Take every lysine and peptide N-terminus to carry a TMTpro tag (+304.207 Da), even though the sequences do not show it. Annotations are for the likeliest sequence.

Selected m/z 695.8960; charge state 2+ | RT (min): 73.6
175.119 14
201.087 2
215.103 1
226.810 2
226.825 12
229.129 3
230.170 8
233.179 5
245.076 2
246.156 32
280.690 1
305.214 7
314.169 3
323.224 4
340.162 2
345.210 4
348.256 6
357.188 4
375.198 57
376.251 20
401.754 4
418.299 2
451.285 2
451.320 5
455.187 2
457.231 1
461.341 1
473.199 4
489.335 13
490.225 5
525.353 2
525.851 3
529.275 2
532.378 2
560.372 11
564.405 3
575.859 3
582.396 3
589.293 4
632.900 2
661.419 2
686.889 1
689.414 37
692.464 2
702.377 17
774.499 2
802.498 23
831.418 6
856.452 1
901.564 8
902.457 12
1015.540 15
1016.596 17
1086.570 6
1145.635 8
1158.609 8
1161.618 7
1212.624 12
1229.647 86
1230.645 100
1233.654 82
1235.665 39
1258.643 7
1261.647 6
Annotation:
y1 175.119
y2 246.156
y3 375.198
y4 490.225
y5 589.293
y6 702.377
y7 831.418
y8 902.457
y9 1015.540
b1 376.251
b2 489.335
b3 560.372
b4 689.414
b5 802.498
b6 901.564
b7 1016.596
b8 1145.635
y2-NH3 229.129
y3-H2O 357.188
y4-NH3 473.199
a1 348.256
a2 461.341
a3 532.378
a4 661.419
a5 774.499
precursor-H2O 2+ 686.889
int(AE) 201.087
int(VD) 215.103
int(DE) 245.076
int(LAE) 314.169
int(EIVD) 457.231
tag ion 305.214
Putative peptide: ALAEIVDEAR
Certainty: firm
Modified residues: only the fixed ones | Formula: C54[13C]7H104N14[15N]2O20 | Calculated monoisotopic mass: 1389.7788 Da | Precursor error: -1.0 ppm | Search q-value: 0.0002 | Observed mass: 1389.777 Da | Order not fixed by the main ion series: none

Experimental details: The digestion used trypsin. Measurements were performed with Orbitrap Fusion Lumos as the instrument.